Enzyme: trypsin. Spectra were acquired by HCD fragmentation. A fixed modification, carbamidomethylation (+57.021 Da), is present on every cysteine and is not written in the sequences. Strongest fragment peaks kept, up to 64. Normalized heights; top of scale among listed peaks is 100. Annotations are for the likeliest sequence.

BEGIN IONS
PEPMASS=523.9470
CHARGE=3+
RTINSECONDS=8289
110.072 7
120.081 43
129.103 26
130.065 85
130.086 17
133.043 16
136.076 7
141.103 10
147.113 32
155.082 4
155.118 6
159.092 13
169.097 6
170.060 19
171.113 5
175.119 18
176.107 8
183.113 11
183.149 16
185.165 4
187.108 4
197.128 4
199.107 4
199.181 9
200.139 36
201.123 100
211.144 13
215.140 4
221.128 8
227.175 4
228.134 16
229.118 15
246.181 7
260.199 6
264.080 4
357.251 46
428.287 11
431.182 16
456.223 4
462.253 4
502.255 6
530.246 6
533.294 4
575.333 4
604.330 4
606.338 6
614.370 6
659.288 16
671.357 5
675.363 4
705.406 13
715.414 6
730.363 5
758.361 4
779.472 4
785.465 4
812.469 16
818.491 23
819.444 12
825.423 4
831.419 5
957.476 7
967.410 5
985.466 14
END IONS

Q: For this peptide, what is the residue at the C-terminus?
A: Lysine (K).

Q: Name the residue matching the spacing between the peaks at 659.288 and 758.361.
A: Measured gap 99.073 versus residue mass 99.068: a match to valine (V).

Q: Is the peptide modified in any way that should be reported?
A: No, none to report.

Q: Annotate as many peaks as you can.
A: 129.103 y1-18 | 130.086 y1-17 | 133.043 C(cam) immonium | 147.113 y1 | 159.092 W immonium | 201.123 a2 | 229.118 b2 | 260.199 y2 | 357.251 y3 | 428.287 y4 | 431.182 internal CNR | 456.223 internal PTWA | 614.370 y5 | 659.288 b5 | 671.357 y11^2 | 715.414 y6 | 730.363 a6 | 758.361 b6 | 812.469 y7

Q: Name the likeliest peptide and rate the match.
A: DLCNRVPTWAPLK (99%)

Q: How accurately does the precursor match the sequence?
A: The theoretical m/z is 523.9451, which gives an error of +3.7 ppm.